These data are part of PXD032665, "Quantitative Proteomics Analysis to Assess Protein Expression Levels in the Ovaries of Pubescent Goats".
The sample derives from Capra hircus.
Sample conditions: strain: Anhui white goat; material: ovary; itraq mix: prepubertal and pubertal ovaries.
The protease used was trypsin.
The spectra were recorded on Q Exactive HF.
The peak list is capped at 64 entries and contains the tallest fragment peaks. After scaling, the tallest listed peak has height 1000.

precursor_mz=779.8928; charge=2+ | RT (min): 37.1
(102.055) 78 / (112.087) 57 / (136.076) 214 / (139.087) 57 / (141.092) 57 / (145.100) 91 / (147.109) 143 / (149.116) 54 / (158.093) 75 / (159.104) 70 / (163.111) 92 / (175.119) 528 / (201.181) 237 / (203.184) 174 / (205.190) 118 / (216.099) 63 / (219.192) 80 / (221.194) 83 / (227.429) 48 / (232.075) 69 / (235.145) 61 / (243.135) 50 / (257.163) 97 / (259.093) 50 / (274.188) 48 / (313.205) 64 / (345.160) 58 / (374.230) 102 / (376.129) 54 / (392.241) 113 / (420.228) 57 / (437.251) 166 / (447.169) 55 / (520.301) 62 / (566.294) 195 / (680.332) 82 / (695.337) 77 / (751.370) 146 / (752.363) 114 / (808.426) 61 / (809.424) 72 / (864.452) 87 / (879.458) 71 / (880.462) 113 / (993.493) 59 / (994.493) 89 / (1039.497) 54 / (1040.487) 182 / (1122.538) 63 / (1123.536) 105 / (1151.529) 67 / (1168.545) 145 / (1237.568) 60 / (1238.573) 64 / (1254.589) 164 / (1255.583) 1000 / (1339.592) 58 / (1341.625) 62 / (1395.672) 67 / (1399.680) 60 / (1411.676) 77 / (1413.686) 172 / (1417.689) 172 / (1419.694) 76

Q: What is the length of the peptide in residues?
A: Residues: 10.

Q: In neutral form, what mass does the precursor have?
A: Take the m/z, subtract 1.00728, multiply what remains by 2, and you get 1557.771 Da.

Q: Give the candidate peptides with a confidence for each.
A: (+304.21)-SQC(+57.02)ALEEYVR
Confidence: 99%

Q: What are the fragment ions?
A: 175.119 [y1], 136.076 [imm Y], 566.294 [y4], 437.251 [y3], 751.370 [b4], 392.241 [b1], 257.163 [y2-NH3], 864.452 [b5], 680.332 [b3], 102.055 [imm E], 695.337 [y5], 158.093 [y1-NH3], 879.458 [y7], 1122.538 [b7], 520.301 [b2], 808.426 [y6], 993.493 [b6], 345.160 [int C(+57.02)AL], 420.228 [y3-NH3], 112.087 [imm R-NH3], 1039.497 [y8], 274.188 [y2]

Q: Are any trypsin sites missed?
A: Zero.

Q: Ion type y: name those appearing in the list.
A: y1, y2, y3, y4, y5, y6, y7 and y8.

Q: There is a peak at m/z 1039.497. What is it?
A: At m/z 1039.497: y8, corresponding to the last 8 residues (CALEEYVR), charge 1+.

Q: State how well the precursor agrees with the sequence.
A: -3.4 ppm, based on a calculated m/z of 779.8955.